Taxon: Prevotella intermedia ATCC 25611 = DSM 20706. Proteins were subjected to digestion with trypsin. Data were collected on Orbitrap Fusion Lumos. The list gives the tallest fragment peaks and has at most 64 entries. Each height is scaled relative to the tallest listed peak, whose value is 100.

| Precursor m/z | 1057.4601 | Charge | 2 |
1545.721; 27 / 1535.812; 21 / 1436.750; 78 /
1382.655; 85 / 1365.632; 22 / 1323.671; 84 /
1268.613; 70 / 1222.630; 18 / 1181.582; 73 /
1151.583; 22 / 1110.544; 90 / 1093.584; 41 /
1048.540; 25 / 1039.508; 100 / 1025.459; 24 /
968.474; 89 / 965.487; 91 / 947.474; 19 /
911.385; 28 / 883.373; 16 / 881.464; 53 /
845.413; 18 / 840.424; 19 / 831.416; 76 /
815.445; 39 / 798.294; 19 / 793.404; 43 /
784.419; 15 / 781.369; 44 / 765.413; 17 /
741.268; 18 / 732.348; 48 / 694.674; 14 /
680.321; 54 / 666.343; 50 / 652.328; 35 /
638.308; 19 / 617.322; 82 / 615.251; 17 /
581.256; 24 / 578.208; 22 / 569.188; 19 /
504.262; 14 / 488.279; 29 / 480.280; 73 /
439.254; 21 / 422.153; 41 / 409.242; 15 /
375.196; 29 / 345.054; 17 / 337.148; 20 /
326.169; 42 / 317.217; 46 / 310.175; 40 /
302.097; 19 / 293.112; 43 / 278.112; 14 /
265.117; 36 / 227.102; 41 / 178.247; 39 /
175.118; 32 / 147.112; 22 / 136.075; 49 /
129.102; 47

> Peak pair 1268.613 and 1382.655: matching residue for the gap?
The spacing comes out at 114.042. That corresponds to asparagine (N), residue mass 114.043.

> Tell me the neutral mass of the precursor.
Subtract 1.00728 from the m/z and multiply the result by 2: 2112.906 Da.

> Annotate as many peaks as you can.
175.118 -> y1+, 375.196 -> y3+, 488.279 -> y4+, 617.322 -> y5+, 732.348 -> y6+, 831.416 -> y7+, 968.474 -> y8+, 1039.508 -> y9+, 1110.544 -> y10+, 1181.582 -> y11+, 1268.613 -> y12+, 1382.655 -> y13+, 1545.721 -> y14+, 293.112 -> b2+, 422.153 -> b3+, 569.188 -> b4+, 1365.632 -> y13-NH3+, 265.117 -> a2+, 1025.459 -> precursor-CH4SO++, 278.112 -> YN internal, 136.075 -> imm(Y)

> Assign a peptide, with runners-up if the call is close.
YEEM(ox)YNSAAAHVDEIAER [99%]

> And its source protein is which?
DNA starvation/stationary phase protection protein (CTM50_05990, A0A2D3NCE5), residues 54 to 71 (other genes whose proteins hold it: 8).